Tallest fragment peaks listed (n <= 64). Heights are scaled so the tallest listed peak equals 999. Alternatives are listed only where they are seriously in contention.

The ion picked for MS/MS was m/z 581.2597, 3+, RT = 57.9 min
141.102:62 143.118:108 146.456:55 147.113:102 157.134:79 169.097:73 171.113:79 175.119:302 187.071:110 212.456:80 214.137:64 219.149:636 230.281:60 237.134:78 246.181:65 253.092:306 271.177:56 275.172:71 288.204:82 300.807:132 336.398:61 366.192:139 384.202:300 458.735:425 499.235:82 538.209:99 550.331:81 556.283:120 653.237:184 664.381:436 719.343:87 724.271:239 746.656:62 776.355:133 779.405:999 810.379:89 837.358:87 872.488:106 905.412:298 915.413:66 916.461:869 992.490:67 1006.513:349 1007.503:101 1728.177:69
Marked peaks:
147.11 y1
538.21 y4
653.24 y5
724.27 y6
837.36 y7
171.11 b1
556.28 b4
719.34 b5
905.41 b7
143.12 a1
Match: [+57.0215]-LRDNYGELADC[+57.0215]C[+57.0215]AK - 80%
Neutral mass: 1740.757 Da

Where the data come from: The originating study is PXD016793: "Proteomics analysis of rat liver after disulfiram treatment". Sample species: Rattus norvegicus. Protein cleavage by trypsin. Instrument and fragmentation method: Q Exactive, HCD.